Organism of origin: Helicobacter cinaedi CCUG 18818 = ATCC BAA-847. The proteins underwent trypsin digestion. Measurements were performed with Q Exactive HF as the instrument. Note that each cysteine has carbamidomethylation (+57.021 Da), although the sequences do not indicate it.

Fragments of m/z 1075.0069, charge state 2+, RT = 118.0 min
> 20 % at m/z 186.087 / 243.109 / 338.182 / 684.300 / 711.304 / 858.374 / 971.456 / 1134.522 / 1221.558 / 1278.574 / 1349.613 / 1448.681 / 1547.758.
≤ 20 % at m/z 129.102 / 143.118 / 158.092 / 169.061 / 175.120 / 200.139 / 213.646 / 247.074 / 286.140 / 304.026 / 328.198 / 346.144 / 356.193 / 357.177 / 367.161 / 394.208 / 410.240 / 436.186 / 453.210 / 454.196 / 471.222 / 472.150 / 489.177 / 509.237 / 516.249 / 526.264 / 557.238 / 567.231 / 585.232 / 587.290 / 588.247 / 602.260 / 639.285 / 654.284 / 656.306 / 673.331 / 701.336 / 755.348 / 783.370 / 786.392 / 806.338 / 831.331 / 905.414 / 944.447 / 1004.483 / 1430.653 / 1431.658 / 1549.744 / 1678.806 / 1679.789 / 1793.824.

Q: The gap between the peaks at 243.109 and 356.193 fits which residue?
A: gap=113.084; residue=leucine or isoleucine (L/I); residue mass=113.084

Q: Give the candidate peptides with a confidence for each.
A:
1. NAGIDMVVAGSYIFGSNDYR - 0.99

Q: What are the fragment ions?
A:
158.092: a2
169.061: b2-NH3
175.120: y1
186.087: b2
243.109: b3
247.074: int. DM
286.140: int. GID
328.198: a4
338.182: y2
346.144: int. DMV
356.193: b4
357.177: int. AGID
436.186: y3-NH3
453.210: y3
454.196: b5-NH3
471.222: b5
585.232: b6-NH3
602.260: b6
654.284: y5
673.331: a7
684.300: b7-NH3
701.336: b7
711.304: y6
783.370: b8-NH3
858.374: y7
971.456: y8
1134.522: y9
1221.558: y10
1278.574: y11
1349.613: y12
1431.658: y13-NH3
1448.681: y13
1547.758: y14
1679.789: b17-NH3
1793.824: y16

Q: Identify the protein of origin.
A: Ribulose-phosphate 3-epimerase (rpe, A0AAI8QGF5), residues 198 to 217.